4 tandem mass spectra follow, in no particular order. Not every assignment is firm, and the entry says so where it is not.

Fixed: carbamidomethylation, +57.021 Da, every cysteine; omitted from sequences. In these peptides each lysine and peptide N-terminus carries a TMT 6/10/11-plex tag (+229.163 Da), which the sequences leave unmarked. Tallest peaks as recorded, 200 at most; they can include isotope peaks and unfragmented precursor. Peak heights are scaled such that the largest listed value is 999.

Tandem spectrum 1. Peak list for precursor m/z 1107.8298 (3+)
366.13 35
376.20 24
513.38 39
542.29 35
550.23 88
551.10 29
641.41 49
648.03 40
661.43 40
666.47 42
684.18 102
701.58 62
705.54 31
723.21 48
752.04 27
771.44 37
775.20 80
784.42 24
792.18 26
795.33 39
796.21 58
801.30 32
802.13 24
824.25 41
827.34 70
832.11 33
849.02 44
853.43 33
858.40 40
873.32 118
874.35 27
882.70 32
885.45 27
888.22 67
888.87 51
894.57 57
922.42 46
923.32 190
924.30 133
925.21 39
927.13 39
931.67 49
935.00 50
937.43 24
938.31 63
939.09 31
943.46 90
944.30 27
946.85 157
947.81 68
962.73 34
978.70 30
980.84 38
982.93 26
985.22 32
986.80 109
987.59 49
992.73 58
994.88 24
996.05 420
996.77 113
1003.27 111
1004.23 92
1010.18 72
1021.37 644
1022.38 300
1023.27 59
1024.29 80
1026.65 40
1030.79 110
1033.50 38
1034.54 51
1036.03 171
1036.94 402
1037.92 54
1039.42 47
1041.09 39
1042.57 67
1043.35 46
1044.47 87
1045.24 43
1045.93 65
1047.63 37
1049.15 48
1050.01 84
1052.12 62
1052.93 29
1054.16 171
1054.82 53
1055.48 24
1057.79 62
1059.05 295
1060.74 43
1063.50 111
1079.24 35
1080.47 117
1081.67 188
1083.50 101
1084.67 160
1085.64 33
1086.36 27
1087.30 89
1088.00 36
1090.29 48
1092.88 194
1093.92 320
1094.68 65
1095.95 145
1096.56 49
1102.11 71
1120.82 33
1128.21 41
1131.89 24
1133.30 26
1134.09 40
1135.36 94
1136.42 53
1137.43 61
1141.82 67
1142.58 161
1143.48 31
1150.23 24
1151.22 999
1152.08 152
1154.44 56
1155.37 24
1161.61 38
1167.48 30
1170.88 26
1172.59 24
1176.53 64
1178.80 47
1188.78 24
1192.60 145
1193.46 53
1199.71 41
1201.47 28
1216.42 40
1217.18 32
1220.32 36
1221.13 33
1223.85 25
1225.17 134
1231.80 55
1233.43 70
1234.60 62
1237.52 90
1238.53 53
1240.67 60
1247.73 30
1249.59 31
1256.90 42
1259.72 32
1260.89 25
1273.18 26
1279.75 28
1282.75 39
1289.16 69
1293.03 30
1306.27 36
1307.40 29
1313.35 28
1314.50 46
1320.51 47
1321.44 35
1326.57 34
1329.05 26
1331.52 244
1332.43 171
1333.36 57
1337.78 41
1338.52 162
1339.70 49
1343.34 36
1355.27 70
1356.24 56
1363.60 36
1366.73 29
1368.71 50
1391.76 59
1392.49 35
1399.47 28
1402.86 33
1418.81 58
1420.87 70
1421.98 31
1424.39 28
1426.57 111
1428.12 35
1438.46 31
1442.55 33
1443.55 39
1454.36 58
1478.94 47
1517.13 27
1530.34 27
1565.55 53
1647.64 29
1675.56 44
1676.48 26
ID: HGGS[+79.9663]PQPLATT[+79.9663]PLSQEPVNPPSEAS[+79.9663]PTR [moderate]; alternatively HGGS[+79.9663]PQPLAT[+79.9663]TPLSQEPVNPPSEAS[+79.9663]PTR [very weak]; alternatively HGGS[+79.9663]PQPLATT[+79.9663]PLSQEPVNPPSEASPT[+79.9663]R [very weak]
Localization is not certain.
From protein: Serine/arginine repetitive matrix protein 2 (SRRM2, Q9UQ35)
Peaks accounted for (first sequence):
m/z 550.23: b4-H3PO4
m/z 551.10: b4-H3PO4+i
m/z 775.20: b6-H3PO4 or b13-H3PO4(2+)
m/z 827.34: y7
m/z 873.32: b6
m/z 874.35: b6+i
m/z 923.32: y9-H3PO4
m/z 943.46: y17(2+)
m/z 946.85: b16-H3PO4(2+)
m/z 986.80: b16-H2O(2+)
m/z 996.05: b16(2+)
m/z 1003.27: y9-H2O
m/z 1021.37: y9
m/z 1022.38: y9+i
m/z 1044.47: b17(2+)
m/z 1083.50: b8
m/z 1084.67: y19(2+)
m/z 1093.92: b18(2+)
m/z 1135.36: y10
m/z 1151.22: b19(2+)
m/z 1154.44: b9
m/z 1155.37: b9+i
m/z 1225.17: y22(2+)
m/z 1237.52: b10-H2O
m/z 1331.52: y12
m/z 1332.43: y12+i
m/z 1338.52: b11-H3PO4
m/z 1339.70: b11-H3PO4+i
m/z 1426.57: b25-H3PO4(2+)

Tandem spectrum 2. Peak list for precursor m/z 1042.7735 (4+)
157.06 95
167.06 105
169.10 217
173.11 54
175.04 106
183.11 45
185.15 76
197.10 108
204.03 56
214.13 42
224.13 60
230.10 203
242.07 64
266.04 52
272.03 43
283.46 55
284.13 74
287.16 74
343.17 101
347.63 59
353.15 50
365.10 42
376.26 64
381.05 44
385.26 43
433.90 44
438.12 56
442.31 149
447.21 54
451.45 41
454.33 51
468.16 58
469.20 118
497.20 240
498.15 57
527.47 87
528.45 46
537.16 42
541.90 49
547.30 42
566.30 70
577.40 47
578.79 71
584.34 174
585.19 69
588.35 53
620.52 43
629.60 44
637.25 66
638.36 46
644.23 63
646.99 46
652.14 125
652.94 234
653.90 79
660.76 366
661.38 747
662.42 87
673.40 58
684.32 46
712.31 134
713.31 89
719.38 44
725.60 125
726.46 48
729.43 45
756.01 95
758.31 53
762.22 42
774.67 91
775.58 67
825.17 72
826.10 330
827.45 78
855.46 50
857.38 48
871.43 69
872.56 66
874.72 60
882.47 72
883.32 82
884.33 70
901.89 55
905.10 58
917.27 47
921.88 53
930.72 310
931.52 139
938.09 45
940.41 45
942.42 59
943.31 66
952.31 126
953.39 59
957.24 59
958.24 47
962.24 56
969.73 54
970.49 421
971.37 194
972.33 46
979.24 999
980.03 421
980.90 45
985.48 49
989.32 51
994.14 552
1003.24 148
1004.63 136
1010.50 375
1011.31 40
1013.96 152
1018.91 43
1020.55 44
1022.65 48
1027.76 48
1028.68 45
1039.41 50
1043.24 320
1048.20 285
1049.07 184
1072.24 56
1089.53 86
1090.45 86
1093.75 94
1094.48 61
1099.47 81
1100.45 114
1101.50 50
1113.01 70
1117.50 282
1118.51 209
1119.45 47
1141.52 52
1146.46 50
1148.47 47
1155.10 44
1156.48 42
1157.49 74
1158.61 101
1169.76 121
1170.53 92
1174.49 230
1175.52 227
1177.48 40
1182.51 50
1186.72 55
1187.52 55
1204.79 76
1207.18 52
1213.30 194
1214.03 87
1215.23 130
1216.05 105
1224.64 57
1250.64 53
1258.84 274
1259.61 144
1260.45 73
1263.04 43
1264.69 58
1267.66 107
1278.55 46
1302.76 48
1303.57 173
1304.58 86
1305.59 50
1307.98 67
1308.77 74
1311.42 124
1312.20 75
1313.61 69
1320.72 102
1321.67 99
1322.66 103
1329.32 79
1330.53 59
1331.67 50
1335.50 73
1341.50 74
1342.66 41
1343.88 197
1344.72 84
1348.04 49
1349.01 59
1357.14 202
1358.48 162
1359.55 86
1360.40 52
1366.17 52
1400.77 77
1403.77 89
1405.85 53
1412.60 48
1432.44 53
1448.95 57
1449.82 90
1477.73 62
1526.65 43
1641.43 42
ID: GPLSQNGSFGPSPVSGGECS[+79.9663]PPLTVEPPVRPLSATLNR [strong]; alternatively GPLSQNGSFGPS[+79.9663]PVSGGECSPPLTVEPPVRPLSATLNR [very weak]
Localization is not certain.
Chemical formula: C175[13C]4H289N49[15N]O60PS | Error: -0.3 ppm | From protein: Transport and Golgi organization protein 1 homolog (MIA3, Q5JRA6)
Peaks accounted for (first sequence):
m/z 157.06: y1-H2O
m/z 175.04: y1
m/z 287.16: b1
m/z 469.20: a3
m/z 497.20: b3
m/z 498.15: b3+i
m/z 584.34: b4
m/z 585.19: b4+i
m/z 660.76: y12(2+)
m/z 661.38: y6
m/z 662.42: y6+i
m/z 712.31: b5
m/z 725.60: y13(2+)
m/z 871.43: y8
m/z 883.32: b7
m/z 930.72: y17(2+)
m/z 970.49: b8
m/z 971.37: b8+i
m/z 979.24: y18(2+)
m/z 1010.50: y9-NH3
m/z 1011.31: y9-NH3+i
m/z 1013.96: b19-H2O(2+) or y19-H3PO4(2+)
m/z 1089.53: a9
m/z 1093.75: y20-H3PO4(2+)
m/z 1099.47: b9-H2O
m/z 1100.45: b9-NH3
m/z 1101.50: b9-NH3+i
m/z 1117.50: b9
m/z 1118.51: b9+i
m/z 1174.49: b10
m/z 1215.23: y23-H3PO4(2+)
m/z 1258.84: y24-H3PO4(2+)
m/z 1303.57: y12-NH3
m/z 1304.58: y12-NH3+i
m/z 1311.42: b25-H3PO4(2+)
m/z 1320.72: y12
m/z 1321.67: y12+i
m/z 1357.14: y25(2+)
m/z 1358.48: b12
m/z 1359.55: b12+i
m/z 1449.82: y13

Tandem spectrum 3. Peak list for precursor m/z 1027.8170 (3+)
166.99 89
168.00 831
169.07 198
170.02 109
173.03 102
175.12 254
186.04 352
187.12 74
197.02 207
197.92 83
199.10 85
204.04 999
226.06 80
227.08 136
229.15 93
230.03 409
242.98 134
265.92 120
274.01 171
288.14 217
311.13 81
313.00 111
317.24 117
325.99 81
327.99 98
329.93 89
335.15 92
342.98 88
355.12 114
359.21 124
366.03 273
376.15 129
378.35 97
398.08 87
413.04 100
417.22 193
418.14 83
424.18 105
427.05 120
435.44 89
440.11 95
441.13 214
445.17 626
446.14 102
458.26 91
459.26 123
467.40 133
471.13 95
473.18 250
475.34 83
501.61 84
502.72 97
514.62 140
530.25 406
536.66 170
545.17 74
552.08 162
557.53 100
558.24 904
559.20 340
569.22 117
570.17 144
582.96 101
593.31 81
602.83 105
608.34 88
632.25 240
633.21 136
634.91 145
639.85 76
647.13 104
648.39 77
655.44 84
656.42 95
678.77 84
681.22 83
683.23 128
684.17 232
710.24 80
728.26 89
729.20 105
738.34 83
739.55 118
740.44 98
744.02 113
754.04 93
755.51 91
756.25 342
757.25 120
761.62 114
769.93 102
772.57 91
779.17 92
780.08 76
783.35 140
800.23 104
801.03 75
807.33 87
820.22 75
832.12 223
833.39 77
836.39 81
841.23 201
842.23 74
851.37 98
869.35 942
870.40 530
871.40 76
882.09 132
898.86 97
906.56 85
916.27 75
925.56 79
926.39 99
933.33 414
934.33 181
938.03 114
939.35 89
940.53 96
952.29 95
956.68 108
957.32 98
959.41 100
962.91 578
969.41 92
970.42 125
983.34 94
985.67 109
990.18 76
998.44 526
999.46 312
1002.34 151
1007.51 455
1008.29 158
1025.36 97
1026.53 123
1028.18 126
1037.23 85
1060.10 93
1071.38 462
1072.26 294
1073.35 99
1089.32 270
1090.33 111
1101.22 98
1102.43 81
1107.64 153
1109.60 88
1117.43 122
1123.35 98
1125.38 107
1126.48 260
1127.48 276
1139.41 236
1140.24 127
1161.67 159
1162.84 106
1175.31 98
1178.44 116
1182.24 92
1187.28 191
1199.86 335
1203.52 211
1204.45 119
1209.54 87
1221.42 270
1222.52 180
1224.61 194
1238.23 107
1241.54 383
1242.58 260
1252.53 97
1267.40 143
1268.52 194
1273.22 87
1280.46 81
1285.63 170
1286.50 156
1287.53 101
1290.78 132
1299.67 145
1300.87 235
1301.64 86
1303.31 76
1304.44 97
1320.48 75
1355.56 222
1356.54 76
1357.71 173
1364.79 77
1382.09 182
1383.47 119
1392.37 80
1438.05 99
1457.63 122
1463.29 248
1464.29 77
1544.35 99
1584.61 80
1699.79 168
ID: SQLPTLEQDGGTQNPVSS[+79.9663]PGM[+15.9949]SQELR [strong]; alternatively SQLPTLEQDGGTQNPVS[+79.9663]SPGM[+15.9949]SQELR [very weak]
Localization is not certain.
Chemical formula: C121[13C]4H207N35[15N]O50PS | Error: -1.1 ppm | From protein: Transcriptional coactivator YAP1 (YAP1, P46937)
Peaks accounted for (first sequence):
m/z 288.14: y2
m/z 417.22: y3 or a2
m/z 445.17: b2
m/z 446.14: b2+i
m/z 530.25: a3
m/z 558.24: b3
m/z 559.20: b3+i
m/z 632.25: y5
m/z 738.34: b5-H2O
m/z 756.25: b5
m/z 757.25: b5+i
m/z 779.17: y6
m/z 851.37: b6-H2O
m/z 869.35: b6
m/z 870.40: b6+i
m/z 916.27: y8-NH3
m/z 933.33: y8
m/z 934.33: y8+i
m/z 998.44: b7
m/z 999.46: b7+i
m/z 1002.34: y9-H3PO4
m/z 1126.48: b8
m/z 1187.28: y10
m/z 1241.54: b9
m/z 1242.58: b9+i
m/z 1355.56: b11
m/z 1356.54: b11+i
m/z 1383.47: y12
m/z 1584.61: b13

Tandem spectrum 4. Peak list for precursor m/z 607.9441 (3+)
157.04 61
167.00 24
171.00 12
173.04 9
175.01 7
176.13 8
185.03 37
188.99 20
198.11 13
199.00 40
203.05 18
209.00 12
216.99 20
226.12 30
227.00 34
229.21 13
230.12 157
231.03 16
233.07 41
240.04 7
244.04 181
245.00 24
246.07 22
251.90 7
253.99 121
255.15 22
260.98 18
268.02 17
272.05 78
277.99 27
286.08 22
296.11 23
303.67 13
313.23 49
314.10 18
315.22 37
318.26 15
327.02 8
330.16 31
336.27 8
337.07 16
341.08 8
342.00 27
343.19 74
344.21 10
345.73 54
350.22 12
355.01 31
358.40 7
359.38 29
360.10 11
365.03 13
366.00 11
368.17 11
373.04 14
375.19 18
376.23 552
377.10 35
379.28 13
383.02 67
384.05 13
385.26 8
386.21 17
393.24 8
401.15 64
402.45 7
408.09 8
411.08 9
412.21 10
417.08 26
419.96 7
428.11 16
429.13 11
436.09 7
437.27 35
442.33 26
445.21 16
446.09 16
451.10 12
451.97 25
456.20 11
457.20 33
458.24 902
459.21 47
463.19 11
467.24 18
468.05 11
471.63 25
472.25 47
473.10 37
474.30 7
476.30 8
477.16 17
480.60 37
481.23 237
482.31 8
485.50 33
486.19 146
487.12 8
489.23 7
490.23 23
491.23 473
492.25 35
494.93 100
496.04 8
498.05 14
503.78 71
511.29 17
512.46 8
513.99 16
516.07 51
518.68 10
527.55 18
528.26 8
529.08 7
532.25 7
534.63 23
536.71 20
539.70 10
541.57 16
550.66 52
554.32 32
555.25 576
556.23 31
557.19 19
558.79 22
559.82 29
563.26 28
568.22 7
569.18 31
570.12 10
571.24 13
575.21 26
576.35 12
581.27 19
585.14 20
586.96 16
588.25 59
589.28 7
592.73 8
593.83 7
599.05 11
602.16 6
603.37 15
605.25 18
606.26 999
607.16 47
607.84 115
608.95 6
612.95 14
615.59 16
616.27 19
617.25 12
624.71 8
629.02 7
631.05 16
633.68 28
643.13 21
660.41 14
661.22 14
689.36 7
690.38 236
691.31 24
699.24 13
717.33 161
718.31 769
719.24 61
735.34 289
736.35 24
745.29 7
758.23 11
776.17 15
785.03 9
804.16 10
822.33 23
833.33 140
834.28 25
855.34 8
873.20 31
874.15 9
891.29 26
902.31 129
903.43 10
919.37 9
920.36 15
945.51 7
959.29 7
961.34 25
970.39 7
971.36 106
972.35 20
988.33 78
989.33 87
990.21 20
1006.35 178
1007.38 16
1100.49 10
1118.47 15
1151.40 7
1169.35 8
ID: LDPYDS[+79.9663]SEDDK [moderate]; alternatively LDPYDSS[+79.9663]EDDK [very weak]
Localization is not certain.
From protein: Septin-4 (SEPTIN4, O43236)
Peaks accounted for (first sequence):
m/z 315.22: a1
m/z 343.19: b1
m/z 376.23: y1
m/z 377.10: y1+i
m/z 458.24: b2
m/z 459.21: b2+i
m/z 486.19: y6-H2O(2+)
m/z 491.23: y2
m/z 492.25: y2+i
m/z 494.93: y6(2+) or b7-H3PO4(2+)
m/z 555.25: b3
m/z 556.23: b3+i
m/z 588.25: y3-H2O
m/z 589.28: y3-H2O+i
m/z 690.38: a4
m/z 717.33: y4-H2O
m/z 718.31: b4
m/z 719.24: b4+i
m/z 735.34: y4
m/z 736.35: y4+i
m/z 822.33: y5
m/z 833.33: b5
m/z 834.28: b5+i
m/z 902.31: b6-H3PO4
m/z 903.43: b6-H3PO4+i
m/z 971.36: y6-H2O
m/z 989.33: y6
m/z 990.21: y6+i
m/z 1006.35: y7-H3PO4
m/z 1007.38: y7-H3PO4+i

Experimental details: The sample derives from Homo sapiens. Analysis was carried out on Orbitrap Fusion. Low-resolution MS/MS; allow 0.5 m/z on fragment masses.